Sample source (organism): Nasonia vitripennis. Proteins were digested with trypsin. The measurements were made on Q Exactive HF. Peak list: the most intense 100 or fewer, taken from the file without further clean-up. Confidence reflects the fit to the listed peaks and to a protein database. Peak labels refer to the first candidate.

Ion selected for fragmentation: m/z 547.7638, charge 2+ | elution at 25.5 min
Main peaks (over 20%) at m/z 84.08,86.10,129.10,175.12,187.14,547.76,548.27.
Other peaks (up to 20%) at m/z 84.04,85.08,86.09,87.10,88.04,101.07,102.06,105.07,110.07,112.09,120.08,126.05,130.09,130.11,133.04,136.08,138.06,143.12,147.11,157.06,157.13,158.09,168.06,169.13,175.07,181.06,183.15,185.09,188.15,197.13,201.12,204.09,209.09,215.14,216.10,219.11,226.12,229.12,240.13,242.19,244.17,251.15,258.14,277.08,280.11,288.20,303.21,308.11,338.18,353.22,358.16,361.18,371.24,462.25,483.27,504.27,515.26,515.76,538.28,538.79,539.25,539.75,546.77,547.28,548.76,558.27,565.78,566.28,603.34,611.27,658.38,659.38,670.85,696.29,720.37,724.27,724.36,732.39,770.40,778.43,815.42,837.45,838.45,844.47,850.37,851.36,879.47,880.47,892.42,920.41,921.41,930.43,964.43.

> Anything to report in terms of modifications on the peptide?
Yes, specifically oxidation on M3.

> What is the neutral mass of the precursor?
Using (m/z − 1.00728) × 2, the mass is 1093.513 Da.

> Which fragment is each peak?
84.04 imm. E-H2O | 86.10 imm. L/I | 87.10 imm. L/I+i | 88.04 imm. D | 101.07 imm. Q | 102.06 imm. E | 112.09 imm. R-NH3 | 158.09 y1-NH3 | 175.12 y1 | 216.10 b2 | 288.20 y2 | 504.27 y4 | 539.25 precursor-NH3^2 | 539.75 precursor-NH3^2+i | 603.34 y5 | 732.39 y6 | 815.42 y7-CH4SO | 920.41 b8 | 921.41 b8+i

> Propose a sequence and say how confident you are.
1. SQM[Oxidation]EVTDLR (firm, 99%)

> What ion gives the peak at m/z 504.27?
The peak at m/z 504.27 is y4: the last 4 residues (TDLR), charge 1+.